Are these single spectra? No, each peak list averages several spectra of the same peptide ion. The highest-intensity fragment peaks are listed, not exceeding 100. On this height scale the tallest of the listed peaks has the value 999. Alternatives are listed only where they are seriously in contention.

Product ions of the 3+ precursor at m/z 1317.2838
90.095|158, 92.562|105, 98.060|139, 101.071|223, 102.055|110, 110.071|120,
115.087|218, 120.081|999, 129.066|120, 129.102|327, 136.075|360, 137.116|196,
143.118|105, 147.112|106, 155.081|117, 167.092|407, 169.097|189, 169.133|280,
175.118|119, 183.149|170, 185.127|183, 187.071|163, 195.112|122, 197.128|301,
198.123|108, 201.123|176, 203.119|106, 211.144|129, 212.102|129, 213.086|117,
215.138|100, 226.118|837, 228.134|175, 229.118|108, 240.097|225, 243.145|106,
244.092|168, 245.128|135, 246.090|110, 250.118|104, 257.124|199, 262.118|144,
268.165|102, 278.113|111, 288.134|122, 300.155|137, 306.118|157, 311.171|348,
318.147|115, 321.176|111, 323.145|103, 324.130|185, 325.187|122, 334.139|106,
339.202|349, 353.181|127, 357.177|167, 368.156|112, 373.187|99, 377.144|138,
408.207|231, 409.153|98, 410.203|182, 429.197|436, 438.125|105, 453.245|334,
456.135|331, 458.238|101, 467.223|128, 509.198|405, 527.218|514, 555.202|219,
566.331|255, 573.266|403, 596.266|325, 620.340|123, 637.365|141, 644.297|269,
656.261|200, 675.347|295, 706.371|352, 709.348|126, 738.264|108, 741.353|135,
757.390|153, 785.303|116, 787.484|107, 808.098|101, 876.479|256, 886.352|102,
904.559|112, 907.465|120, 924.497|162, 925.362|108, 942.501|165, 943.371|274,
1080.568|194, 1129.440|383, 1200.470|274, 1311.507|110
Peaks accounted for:
147.112: y1
321.176: y3
408.207: y4
706.371: y8
876.479: y10
1080.568: y12
187.071: b2
244.092: b3
129.102: y1-H2O
101.071: Q immonium
102.055: E immonium
120.081: F immonium
136.075: Y immonium
Putative IDs:
1) GEGMTNNGRGALRQNGDGVGGSITYDYEGFGIGAAVSSSK (confidence 0.60)

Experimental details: Sample origin: Escherichia coli. The experiment used HCD for fragmentation.